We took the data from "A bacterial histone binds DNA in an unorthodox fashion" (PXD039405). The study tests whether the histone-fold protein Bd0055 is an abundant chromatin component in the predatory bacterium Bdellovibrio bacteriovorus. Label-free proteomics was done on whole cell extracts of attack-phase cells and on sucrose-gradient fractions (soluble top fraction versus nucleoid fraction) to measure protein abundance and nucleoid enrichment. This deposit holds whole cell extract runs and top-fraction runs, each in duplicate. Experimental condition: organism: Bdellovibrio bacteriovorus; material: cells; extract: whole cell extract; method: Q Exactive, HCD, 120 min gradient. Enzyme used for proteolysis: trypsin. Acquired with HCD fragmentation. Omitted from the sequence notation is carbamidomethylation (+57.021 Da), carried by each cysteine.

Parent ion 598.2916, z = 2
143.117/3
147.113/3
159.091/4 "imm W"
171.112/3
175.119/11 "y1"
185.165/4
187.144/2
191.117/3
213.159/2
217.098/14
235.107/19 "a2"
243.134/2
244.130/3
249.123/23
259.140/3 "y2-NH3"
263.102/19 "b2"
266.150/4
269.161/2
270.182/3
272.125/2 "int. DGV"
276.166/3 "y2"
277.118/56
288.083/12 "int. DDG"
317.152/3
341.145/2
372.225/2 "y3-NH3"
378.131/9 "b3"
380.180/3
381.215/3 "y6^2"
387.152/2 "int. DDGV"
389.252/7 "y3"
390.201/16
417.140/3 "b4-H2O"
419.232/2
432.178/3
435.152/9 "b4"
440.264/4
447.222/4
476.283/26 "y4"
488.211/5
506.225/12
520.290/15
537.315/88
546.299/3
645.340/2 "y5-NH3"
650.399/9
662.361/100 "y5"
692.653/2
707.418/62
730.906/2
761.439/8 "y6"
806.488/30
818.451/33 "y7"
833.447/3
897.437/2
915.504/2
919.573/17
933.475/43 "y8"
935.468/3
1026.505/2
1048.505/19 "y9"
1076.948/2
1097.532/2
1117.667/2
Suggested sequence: FDDGVWSLTR (0.99)
Modifications: none
Elemental formula: C54H78N14O17
Monoisotopic mass: 1194.5669 Da
Share of listed intensity explained: 44%
Cleavages seen: 9 of 9
Order not shown by the fragments: none
Another precursor seems to contribute: FELVGIPPAPR, 2+, precursor 598.34. Ions: b2 277.12, b3 390.20, y4 440.26, y5 537.32, y6 650.40, y7 707.42, y8 806.49, y9 919.57